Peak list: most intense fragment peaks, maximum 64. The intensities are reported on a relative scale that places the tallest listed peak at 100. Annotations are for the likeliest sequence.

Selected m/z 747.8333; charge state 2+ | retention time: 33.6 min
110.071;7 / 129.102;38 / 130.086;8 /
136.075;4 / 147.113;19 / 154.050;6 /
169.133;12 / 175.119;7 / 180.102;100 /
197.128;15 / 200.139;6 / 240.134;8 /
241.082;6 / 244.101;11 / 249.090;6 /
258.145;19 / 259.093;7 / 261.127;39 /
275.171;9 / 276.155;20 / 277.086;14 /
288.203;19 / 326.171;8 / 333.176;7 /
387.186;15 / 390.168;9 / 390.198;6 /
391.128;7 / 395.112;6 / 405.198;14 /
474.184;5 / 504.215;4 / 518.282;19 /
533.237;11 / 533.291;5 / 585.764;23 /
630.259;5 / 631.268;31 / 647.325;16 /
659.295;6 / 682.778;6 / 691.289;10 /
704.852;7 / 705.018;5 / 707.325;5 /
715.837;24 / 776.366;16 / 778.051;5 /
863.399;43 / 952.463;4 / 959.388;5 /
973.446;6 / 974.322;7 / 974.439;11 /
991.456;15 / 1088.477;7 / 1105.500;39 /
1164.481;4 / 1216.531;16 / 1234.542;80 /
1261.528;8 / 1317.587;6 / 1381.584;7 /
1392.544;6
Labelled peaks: 147.113 = y1+ +K; 276.155 = y2+ +E; 405.198 = y3+ +E; 518.282 = y4+ +L; 647.325 = y5+ +E; 776.366 = y6+ +E; 863.399 = y7+ +S; 991.456 = y8+ +Q; 1105.500 = y9+ +N; 1234.542 = y10+ +E; 1381.584 = y11+ +M(+15.99); 691.289 = y11++; 261.127 = b2+ +IM(+15.99); 390.168 = b3+ +E; 504.215 = b4+ +N; 129.102 = y1-H2O+; 130.086 = y1-NH3+; 258.145 = y2-H2O+; 387.186 = y3-H2O+; 973.446 = y8-H2O+; 974.439 = y8-NH3+; 1088.477 = y9-NH3+; 1216.531 = y10-H2O+; 1317.587 = y11-CH4SO+; 659.295 = y11-CH4SO++; 682.778 = y11-NH3++; 197.128 = b2-CH4SO+; 326.171 = b3-CH4SO+; 715.837 = precursor-CH4SO++; 241.082 = EE-H2O internal; 249.090 = M(+15.99)E-CO internal; 259.093 = EE internal; 277.086 = M(+15.99)E internal; 391.128 = M(+15.99)EN internal; 474.184 = QSEE internal
Top hit: IM(+15.99)ENQSEELEEK, 99%
Theoretical neutral mass: 1493.6556 Da | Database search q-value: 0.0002 | Observed mass: 1493.652 Da | Order not fixed by the main ion series: none

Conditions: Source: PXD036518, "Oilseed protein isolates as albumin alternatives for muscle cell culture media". Conditions of this sample: organism: Glycine max; material: soybean protein isolate; extract: alkaline extraction, acid precipitation, soluble at pH 7.2, ultrafiltration 3 kDa. The peptides come from proteins digested with trypsin. Setup: Orbitrap Exploris 480, HCD.